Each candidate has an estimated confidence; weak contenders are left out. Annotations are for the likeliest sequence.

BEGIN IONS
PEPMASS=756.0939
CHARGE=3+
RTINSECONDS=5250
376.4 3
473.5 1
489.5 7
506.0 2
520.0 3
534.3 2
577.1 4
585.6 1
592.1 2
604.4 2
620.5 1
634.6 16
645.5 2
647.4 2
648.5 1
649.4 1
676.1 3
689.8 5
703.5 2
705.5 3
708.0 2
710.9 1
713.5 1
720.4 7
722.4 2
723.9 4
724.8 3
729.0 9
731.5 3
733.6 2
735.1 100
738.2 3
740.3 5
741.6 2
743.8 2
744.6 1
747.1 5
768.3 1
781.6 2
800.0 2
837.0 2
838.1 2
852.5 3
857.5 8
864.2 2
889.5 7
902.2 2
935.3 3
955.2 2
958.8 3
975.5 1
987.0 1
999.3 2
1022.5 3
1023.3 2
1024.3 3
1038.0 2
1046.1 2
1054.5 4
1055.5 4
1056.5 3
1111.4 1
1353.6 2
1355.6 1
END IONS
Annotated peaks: 376.4: y1 +K[TMT6plex], 489.5: y2 +L, 705.5: y4 +TD, 852.5: y5 +F, 731.5: b3 +[TMT6plex]-SGK[TMT6plex], 520.0: b6(2+) +PPI, 577.1: b7(2+) +N, 634.6: b8(2+) +D, 708.0: b9(2+) +M[Oxidation], 889.5: b12(2+) +FTD
Peptide matches: {"[TMT6plex]-SGK[TMT6plex]PPINDM[Oxidation]FTDLK[TMT6plex]": "99%"}
Modifications: a TMT 6/10/11-plex tag on the N-terminus, a TMT 6/10/11-plex tag on K3, oxidation on M9 and a TMT 6/10/11-plex tag on K14
Calculated mass: 2265.2647 Da
Explained intensity: 18%
Cleavages seen: 8 of 13
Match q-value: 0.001
Protein match: Utrophin (UTRN, P46939)
Species: Homo sapiens

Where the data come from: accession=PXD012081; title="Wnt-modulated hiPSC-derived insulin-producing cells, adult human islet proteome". The sample comes from Homo sapiens. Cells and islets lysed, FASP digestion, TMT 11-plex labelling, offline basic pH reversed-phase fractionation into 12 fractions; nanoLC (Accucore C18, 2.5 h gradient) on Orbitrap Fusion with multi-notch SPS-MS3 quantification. Conditions of this sample: run type: fraction series; material: hiPSC-derived pancreatic endocrine cells and adult pancreatic islets (mixed in TMT pool); extract: basic pH reversed-phase peptide fraction. Protease: trypsin. The measurements used Orbitrap Fusion as the mass spectrometer and CID for fragmentation. The fragment scans are low resolution (about ±0.5 m/z).